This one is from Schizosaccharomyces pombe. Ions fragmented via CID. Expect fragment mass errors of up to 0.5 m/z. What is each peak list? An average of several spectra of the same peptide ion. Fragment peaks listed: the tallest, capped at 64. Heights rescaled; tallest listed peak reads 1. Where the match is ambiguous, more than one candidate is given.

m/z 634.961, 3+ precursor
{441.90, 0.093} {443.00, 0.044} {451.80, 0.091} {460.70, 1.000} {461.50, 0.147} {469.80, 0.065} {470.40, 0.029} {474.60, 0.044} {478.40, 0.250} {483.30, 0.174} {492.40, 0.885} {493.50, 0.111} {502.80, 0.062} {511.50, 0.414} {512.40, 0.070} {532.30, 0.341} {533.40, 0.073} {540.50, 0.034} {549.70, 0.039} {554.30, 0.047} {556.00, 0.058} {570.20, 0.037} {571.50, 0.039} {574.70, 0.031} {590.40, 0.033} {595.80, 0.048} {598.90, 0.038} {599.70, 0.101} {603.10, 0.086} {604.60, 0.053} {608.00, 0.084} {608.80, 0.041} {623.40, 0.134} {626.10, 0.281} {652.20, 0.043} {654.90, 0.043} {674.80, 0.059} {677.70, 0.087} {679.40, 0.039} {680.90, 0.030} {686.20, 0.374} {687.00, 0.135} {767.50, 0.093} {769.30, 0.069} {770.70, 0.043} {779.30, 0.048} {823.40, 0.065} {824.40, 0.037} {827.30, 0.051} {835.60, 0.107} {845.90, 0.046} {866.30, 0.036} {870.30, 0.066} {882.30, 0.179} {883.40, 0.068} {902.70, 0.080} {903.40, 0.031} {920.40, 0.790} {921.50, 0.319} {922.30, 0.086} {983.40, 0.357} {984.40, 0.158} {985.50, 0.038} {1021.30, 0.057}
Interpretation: GHM(+15.99)VDVGGITPGSM(+15.99)PSNSK
Match probability: 99%
Modifications: oxidation on M3 and oxidation on M14; Backbone bonds with an ion: 7 of 18; From protein: Uncharacterized protein C11D3.14c (SPAC11D3.14c, Q10093); Taxon: Schizosaccharomyces pombe; Residues the ladder does not order: G1-G8, G12-S13, P15-N17, S18-K19
Peak identities: y5 at 532.30, y6 +M(+15.99) at 679.40, y8 +GS at 823.40, y9 +P at 920.40, y9²⁺ at 460.70, y10 +T at 1021.30, y10²⁺ at 511.50, b8 at 769.30, b9 +I at 882.30, b9²⁺ at 441.90, b10 +T at 983.40, b10²⁺ at 492.40, b14²⁺ at 686.20, b17²⁺ +PSN at 835.60, y9-H2O²⁺ at 451.80, b10-H2O²⁺ at 483.30, y5 M+1 at 533.40, y8 M+1 at 824.40, b9 M+1 at 883.40, y9 M+1 at 921.50, b10 M+1 at 984.40